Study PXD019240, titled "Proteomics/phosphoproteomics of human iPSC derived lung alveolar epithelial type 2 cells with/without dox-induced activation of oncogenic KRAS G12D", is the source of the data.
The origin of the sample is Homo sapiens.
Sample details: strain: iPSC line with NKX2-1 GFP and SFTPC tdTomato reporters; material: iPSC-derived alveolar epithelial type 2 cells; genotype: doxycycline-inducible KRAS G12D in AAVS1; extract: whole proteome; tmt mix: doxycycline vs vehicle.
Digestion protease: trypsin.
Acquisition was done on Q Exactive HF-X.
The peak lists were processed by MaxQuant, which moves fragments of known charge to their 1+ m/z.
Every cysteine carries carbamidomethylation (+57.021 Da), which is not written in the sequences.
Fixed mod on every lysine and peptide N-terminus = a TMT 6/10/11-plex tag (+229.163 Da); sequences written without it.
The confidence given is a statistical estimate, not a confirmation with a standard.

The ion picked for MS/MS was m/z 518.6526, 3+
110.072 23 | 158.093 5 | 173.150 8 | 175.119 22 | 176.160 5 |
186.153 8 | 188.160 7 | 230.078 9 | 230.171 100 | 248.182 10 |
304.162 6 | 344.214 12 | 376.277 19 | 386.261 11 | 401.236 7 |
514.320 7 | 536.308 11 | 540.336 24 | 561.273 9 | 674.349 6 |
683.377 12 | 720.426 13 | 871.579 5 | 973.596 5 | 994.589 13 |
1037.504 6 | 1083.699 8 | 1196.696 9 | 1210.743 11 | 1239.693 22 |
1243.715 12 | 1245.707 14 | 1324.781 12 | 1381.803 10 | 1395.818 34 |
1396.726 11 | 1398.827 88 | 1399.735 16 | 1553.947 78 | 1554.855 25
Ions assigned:
376.28 y1 +K
536.31 y2 +C
683.38 y3 +F
1210.74 y6 +GLK
344.21 b1 +N
401.24 b2 +G
514.32 b3 +L
871.58 b4 +K
1553.95 precursor
230.17 tag ion
What it could be:
1. NGLKFCK (confidence 90%)
Elemental formula: C62[13C]12H123N14[15N]3O16S; Explained intensity: 37%; Backbone bonds with an ion: 6 of 6; Neutral mass: 1552.936 Da